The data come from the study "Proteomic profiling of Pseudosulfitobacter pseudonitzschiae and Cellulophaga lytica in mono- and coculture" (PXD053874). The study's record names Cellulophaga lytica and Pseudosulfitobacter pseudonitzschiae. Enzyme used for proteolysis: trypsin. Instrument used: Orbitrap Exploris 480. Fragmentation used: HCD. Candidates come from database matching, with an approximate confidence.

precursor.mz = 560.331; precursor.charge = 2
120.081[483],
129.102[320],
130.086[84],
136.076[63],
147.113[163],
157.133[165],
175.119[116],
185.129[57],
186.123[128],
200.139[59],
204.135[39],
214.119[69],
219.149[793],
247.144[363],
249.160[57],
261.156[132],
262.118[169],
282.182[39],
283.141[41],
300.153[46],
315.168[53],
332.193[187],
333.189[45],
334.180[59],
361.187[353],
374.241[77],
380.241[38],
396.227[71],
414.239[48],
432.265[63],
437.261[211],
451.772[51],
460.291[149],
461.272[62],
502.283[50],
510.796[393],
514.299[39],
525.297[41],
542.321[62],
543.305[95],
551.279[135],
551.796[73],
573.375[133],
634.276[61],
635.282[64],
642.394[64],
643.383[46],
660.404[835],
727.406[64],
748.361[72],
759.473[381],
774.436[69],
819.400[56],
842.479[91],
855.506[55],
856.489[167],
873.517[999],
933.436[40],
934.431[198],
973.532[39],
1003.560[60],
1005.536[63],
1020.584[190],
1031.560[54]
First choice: VFNVSLKGQK (0.98)
Chemical formula: C51H86N14O14 | Theoretical neutral mass: 1118.6448 Da | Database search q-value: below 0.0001 | Precursor neutral mass: 1118.647 Da | Residues the ladder does not order: G8-Q9
Peaks accounted for: {"147.113": "y(1)+", "332.193": "y(3)+", "460.291": "y(4)+", "573.375": "y(5)+", "660.404": "y(6)+", "759.473": "y(7)+", "380.241": "y(7)++", "873.517": "y(8)+", "437.261": "y(8)++", "1020.584": "y(9)+", "510.796": "y(9)++", "247.144": "b(2)+", "361.187": "b(3)+", "129.102": "y(1)-H2O+", "130.086": "y(1)-NH3+", "315.168": "y(3)-NH3+", "642.394": "y(6)-H2O+", "643.383": "y(6)-NH3+", "855.506": "y(8)-H2O+", "856.489": "y(8)-NH3+", "1003.560": "y(9)-NH3+", "502.283": "y(9)-NH3++", "414.239": "b(8)-H2O++", "219.149": "a(2)+", "333.189": "a(3)+", "186.123": "int. KG", "214.119": "int. NV", "262.118": "int. FN", "120.081": "imm. F"}